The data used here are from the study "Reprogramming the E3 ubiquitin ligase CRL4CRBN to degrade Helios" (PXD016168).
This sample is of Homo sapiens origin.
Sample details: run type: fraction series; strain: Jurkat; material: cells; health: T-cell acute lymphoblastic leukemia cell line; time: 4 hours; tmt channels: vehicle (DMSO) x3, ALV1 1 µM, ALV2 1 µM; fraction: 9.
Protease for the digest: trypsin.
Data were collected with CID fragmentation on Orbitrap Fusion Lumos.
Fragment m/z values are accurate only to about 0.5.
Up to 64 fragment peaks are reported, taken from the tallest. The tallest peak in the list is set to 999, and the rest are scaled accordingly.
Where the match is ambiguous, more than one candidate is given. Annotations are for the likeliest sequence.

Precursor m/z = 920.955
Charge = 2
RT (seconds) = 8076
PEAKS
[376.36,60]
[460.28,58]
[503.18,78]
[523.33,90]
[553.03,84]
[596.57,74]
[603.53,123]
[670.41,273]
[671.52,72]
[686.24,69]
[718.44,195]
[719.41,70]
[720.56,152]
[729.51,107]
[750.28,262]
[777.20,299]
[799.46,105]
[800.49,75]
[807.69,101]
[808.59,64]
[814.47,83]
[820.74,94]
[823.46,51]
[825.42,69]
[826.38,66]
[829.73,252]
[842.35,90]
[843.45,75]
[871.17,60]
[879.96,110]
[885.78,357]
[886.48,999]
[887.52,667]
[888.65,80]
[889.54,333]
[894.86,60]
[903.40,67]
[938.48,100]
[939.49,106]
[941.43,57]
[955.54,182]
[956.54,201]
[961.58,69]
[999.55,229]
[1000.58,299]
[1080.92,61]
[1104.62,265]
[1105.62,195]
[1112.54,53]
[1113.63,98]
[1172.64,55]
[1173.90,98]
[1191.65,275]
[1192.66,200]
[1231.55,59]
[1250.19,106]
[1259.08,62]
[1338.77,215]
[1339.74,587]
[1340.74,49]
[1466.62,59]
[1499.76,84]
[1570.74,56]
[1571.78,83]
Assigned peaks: 376.36 y1 +K(tmt), 523.33 y2 +M(ox), 670.41 y3 +F, 799.46 y4 +E, 886.48 y5 +S, 999.55 y6 +I, 1112.54 y7 +L, 1338.77 y9 +PE, 807.69 y11^2 +DC(cam), 503.18 b4, 842.35 b7 +PEL, 955.54 b8 +I, 825.42 b7-NH3, 938.48 b8-NH3, 671.52 y3 13C, 887.52 y5 13C
Leading candidate: NLDC(cam)PELISEFM(ox)K(tmt)
Probability correct: 0.99
Share of listed intensity explained: 34%
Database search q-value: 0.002
Protein match: Chromobox protein homolog 5 (CBX5, P45973)
Taxon: Homo sapiens